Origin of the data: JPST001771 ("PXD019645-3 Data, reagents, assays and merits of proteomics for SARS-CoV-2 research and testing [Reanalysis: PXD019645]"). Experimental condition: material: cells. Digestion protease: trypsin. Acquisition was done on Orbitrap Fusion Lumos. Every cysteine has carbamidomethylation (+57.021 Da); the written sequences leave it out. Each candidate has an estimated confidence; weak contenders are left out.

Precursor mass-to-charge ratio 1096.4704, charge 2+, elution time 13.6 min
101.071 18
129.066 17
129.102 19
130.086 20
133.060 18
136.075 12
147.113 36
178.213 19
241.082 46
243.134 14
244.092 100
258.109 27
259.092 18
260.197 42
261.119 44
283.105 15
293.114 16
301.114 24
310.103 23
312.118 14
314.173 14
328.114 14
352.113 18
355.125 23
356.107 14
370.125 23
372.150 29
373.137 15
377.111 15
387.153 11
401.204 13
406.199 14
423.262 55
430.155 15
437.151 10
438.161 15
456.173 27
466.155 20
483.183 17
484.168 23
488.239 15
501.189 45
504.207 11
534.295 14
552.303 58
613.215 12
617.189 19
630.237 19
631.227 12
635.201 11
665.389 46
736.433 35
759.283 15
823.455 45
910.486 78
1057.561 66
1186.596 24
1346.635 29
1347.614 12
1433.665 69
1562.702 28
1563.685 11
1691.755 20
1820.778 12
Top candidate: AGDQEEESCEFSSALEYLK
Assignment confidence: 99%
Chemical formula: C92H138N22O38S
Theoretical neutral mass: 2190.9263 Da
Bond coverage: 17 of 18
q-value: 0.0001
Observed mass: 2190.926 Da
Assignments: 244.092 is b3, 910.486 is y8, 1433.665 is y12, 1057.561 is y9, 552.303 is y4, 423.262 is y3, 665.389 is y5, 241.082 is internal EE-18, 823.455 is y7, 501.189 is b5, 260.197 is y2, 147.113 is y1, 736.433 is y6, 372.150 is b4, 1346.635 is y11, 1562.702 is y13, 258.109 is internal QE, 301.114 is internal GDQ, 1186.596 is y10, 355.125 is b4-17, 484.168 is b5-17, 1691.755 is y14, 130.086 is y1-17, 129.102 is y1-18, 630.237 is b6, 101.071 is a2, 259.092 is internal EE, 483.183 is b5-18, 129.066 is b2, 293.114 is internal EY, 373.137 is internal DQE, 430.155 is internal GDQE, 759.283 is b7, 377.111 is internal ESC, 406.199 is internal LEY, 534.295 is y4-18, 314.173 is internal ALE, 243.134 is internal LE, 401.204 is internal SALE, 613.215 is b6-17, 136.075 is immonium Y, 1820.778 is y15, 387.153 is internal QEE, 437.151 is internal CEF